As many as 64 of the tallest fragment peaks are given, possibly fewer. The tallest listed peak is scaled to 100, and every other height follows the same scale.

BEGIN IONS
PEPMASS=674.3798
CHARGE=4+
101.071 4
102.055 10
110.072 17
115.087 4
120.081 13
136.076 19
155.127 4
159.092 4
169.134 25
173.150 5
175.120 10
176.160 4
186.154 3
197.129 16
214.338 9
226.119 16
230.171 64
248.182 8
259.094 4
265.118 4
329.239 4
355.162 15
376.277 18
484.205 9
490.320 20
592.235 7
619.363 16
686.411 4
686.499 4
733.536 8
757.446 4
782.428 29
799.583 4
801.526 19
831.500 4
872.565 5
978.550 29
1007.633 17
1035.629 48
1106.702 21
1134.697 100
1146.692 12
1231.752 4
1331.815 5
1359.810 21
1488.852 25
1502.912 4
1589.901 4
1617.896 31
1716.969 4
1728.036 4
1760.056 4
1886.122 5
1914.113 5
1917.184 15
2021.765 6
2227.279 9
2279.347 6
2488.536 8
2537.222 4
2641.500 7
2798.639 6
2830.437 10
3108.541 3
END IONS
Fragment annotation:
y(1) +K[+229.1629]	376.28
y(2) +N	490.32
y(3) +E	619.36
y(4) +Y	782.43
y(6) +PV	978.55
b(1) +[+229.1629]-V	329.24
b(2) +K[+229.1629]	686.50
b(4) +EG	872.57
b(5) +Y	1035.63
b(6) +V	1134.70
b(7) +P	1231.75
b(8) +Q	1359.81
b(9) +E	1488.85
b(10) +E	1617.90
b(11) +V	1716.97
a(5)	1007.63
a(6)	1106.70
a(8)	1331.82
a(10)	1589.90
internal VP-CO	169.13
internal VP	197.13
internal PQ	226.12
internal EE	259.09
internal PQE	355.16
internal PQEE	484.21
imm Q	101.07
imm E	102.06
imm Y	136.08
whole tag	230.17
Leading candidate: [+229.1629]-VK[+229.1629]EGYVPQEEVPVYENK[+229.1629], probability 99%
Mods: a TMT 6/10/11-plex tag on the N-terminus, a TMT 6/10/11-plex tag on K2 and a TMT 6/10/11-plex tag on K17
Chemical formula: C115[13C]12H199N24[15N]3O36
Error: +0.6 ppm
Bonds covered: 14 of 16
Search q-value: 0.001
Protein match: Partner of Y14 and mago (PYM1, Q9BRP8)
Residues: 32-48
Species: Homo sapiens
Precursor neutral mass: 2693.490 Da
Residues the ladder does not order: E3-G4, P12-V13

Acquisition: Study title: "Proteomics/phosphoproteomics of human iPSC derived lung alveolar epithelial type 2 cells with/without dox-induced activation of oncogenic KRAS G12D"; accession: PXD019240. organism=Homo sapiens. Experimental condition: strain: iPSC line with NKX2-1 GFP and SFTPC tdTomato reporters; material: iPSC-derived alveolar epithelial type 2 cells; genotype: doxycycline-inducible KRAS G12D in AAVS1; extract: whole proteome; tmt mix: doxycycline vs vehicle. The digest was prepared with trypsin. Mass spectrometer: Q Exactive HF-X. The peak lists were processed by MaxQuant, which moves fragments of known charge to their 1+ m/z.